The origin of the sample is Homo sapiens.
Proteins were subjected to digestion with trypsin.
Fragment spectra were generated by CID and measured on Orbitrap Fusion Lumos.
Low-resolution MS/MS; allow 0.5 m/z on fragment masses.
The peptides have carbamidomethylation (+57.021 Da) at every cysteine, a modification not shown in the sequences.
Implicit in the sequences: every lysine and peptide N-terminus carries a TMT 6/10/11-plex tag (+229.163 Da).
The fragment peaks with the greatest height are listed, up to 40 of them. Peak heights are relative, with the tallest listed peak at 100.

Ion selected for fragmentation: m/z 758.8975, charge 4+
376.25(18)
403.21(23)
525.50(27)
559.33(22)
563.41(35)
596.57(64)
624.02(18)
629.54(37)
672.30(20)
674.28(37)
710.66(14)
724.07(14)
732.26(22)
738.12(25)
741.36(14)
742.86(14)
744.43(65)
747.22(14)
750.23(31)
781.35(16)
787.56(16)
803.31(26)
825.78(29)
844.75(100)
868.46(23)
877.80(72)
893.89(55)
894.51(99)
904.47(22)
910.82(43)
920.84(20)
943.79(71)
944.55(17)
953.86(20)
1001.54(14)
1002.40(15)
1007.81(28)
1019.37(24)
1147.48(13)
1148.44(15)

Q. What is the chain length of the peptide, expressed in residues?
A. The peptide is 25 residues long.

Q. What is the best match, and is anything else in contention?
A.
#1 HNGIDGLIPHQYIVVQDTEDGVVER (confident)

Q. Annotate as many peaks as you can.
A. {"y3": 403.21, "y5": 559.33, "y6": 674.28, "y7": 803.31, "y8": 904.47, "y9": 1019.37, "y10": 1147.48, "b8^2": 525.50, "b13^3": 563.41, "b14^2": 893.89, "b14^3": 596.57, "b16^2": 1007.81, "b16^3": 672.30, "b17^3": 710.66, "b18^3": 744.43, "b22^3": 877.80, "b23^3": 910.82, "y9-17": 1002.40, "b15^3 or y16^3": 629.54, "b13^2 or b21^3": 844.75, "b15^2 or y16^2": 943.79}

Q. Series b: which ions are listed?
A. b8, b13, b14, b16, b17, b18, b22 and b23.

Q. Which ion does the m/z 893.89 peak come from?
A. The peak at m/z 893.89 is the ion b14^2, which here means the first 14 residues (HNGIDGLIPHQYIV), charge 2+.

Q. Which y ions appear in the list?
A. y3, y5, y6, y7, y8, y9 and y10.